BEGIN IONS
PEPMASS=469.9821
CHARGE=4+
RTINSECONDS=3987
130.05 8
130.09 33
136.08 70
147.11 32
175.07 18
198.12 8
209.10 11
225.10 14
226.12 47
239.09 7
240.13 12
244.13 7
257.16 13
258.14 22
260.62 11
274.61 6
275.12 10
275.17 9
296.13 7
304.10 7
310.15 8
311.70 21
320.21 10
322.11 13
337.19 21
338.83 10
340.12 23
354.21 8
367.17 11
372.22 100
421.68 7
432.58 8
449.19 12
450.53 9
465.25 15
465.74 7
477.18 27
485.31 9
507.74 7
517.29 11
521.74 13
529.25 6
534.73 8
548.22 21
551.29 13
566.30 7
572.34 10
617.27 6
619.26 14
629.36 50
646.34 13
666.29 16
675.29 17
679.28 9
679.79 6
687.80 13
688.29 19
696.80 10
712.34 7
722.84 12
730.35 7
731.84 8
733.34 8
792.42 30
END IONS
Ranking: {"DSHHAAR(+0.98)TAHYGSLPQK": 0.90}
Chemical formula: C80H121N27O26
Calculated monoisotopic mass: 1875.8976 Da
Matched intensity: 69%
Bond coverage: 13 of 16
Neutral mass: 1875.899 Da
Residues whose order the peaks leave open: D1-H3, T8-A9
Annotation:
147.11: y1
275.17: y2
372.22: y3
485.31: y4
572.34: y5
629.36: y6
792.42: y7
465.25: y8^2
551.29: y10^2
340.12: b3
477.18: b4
239.09: b4^2
548.22: b5
274.61: b5^2
619.26: b6
696.80: b13^2
130.09: y1-NH3
257.16: y2-H2O
258.14: y2-NH3
354.21: y3-H2O
322.11: b3-H2O
534.73: b10-NH3^2
687.80: b13-H2O^2
688.29: b13-NH3^2
175.07: a2
449.19: a4
198.12: internal PQ-CO
209.10: internal HA
225.10: internal SH
226.12: internal PQ
275.12: internal HH
136.08: imm. Y

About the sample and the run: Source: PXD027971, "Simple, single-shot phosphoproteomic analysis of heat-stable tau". The study covers Macaca mulatta and Rattus norvegicus. Sample conditions: material: dorsolateral prefrontal cortex; time: 19.5 years of age; age group: aged, low tau phosphorylation; extract: heat-stable fraction, TiO2 phosphopeptide enrichment. enzyme=trypsin. Spectra were acquired on Q Exactive.